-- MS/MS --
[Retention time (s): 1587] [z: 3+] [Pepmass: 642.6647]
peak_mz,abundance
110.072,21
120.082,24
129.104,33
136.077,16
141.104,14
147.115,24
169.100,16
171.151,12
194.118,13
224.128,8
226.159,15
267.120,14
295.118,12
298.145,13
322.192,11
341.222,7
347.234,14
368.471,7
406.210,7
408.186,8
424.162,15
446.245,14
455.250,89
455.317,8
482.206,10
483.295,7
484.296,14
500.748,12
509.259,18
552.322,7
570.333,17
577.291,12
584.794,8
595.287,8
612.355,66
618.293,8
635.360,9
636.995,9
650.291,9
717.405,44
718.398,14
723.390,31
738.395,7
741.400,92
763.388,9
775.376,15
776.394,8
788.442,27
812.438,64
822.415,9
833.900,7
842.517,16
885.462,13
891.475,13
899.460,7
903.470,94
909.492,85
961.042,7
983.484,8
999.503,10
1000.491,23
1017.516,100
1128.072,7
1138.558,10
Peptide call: KPGLSSFADNPAEGAHSIK
Reliability: 99%
Mods: none | Elemental formula: C84H132N24O28 | Calculated mass: 1924.9643 Da | Cleavages seen: 16 of 18 | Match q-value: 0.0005 | Protein match: nucleoside diphosphate phosphatase (NTPase, M9PBV2) | Stretches of unproven order: L4-S5, G14-A15
Matched peaks: 147.115 -> y1+, 347.234 -> y3+, 484.296 -> y4+, 612.355 -> y6+, 741.400 -> y7+, 812.438 -> y8+, 909.492 -> y9+, 455.250 -> y9++, 1138.558 -> y11+, 822.415 -> y16++, 899.460 -> y18++, 226.159 -> b2+, 483.295 -> b5+, 570.333 -> b6+, 717.405 -> b7+, 788.442 -> b8+, 903.470 -> b9+, 1017.516 -> b10+, 509.259 -> b10++, 833.900 -> b17++, 129.104 -> y1-H2O+, 723.390 -> y7-H2O+, 891.475 -> y9-H2O+, 446.245 -> y9-H2O++, 552.322 -> b6-H2O+, 885.462 -> b9-H2O+, 999.503 -> b10-H2O+, 1000.491 -> b10-NH3+, 500.748 -> b10-NH3++, 584.794 -> b12-NH3++, 636.995 -> precursor-NH3+++, 141.104 -> internal PA-CO, 169.100 -> internal PA, 298.145 -> internal PAE, 110.072 -> imm(H), 120.082 -> imm(F)

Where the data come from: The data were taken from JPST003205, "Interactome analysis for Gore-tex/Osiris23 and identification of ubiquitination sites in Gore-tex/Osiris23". Sample from Drosophila melanogaster. Experimental condition: strain: Schneider 2 (S2) cells; material: cultured cells; medium: Sf-900II serum-free medium. The proteins were cleaved with trypsin.